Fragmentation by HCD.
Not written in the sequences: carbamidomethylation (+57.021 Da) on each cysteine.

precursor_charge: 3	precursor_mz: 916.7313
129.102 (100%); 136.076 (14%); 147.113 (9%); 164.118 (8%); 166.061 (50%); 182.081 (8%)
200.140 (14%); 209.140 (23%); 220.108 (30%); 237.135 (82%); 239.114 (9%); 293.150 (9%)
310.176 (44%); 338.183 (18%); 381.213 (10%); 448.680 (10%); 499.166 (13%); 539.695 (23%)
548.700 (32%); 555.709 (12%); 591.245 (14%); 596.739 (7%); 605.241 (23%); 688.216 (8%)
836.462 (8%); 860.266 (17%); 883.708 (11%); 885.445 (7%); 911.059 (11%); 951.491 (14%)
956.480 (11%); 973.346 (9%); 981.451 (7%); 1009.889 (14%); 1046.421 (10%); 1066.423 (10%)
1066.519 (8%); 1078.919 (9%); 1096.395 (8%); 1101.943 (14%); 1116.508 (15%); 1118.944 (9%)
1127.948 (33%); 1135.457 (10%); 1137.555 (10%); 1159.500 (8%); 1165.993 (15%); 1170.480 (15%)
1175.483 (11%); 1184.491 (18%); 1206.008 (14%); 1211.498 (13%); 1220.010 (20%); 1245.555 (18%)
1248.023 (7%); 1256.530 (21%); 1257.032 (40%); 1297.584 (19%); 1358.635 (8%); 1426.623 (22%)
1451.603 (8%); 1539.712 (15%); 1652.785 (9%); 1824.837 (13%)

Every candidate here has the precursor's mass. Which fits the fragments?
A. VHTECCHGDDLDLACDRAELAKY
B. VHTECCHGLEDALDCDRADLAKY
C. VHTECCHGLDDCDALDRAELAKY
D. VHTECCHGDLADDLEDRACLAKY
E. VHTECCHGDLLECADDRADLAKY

E, namely VHTECCHGDLLECADDRADLAKY.

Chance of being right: 99%
Fragment assignments: {"237.135": "b2", "310.176": "y2", "1257.032": "y21++ 13C", "1127.948": "b19++", "548.700": "b9++", "605.241": "b10++", "539.695": "b9-H2O++", "209.140": "a2", "1426.623": "y12", "1256.530": "y21++", "1220.010": "b21++", "1297.584": "y11", "1184.491": "b20++", "338.183": "b3", "1539.712": "y13", "136.076": "imm Y", "1206.008": "y20++", "200.140": "internal-AK", "951.491": "y8", "1211.498": "b21-NH3++", "1824.837": "y16", "1175.483": "b20-H2O++", "911.059": "precursor-NH3+++", "883.708": "y22+++", "1137.555": "y10", "381.213": "y3", "239.114": "internal-HT", "293.150": "y2-NH3", "1118.944": "b19-H2O++", "1652.785": "y14", "1096.395": "b9", "836.462": "y7", "1451.603": "b12", "182.081": "y1", "1066.519": "y9", "1248.023": "y21-NH3++", "981.451": "y17++"}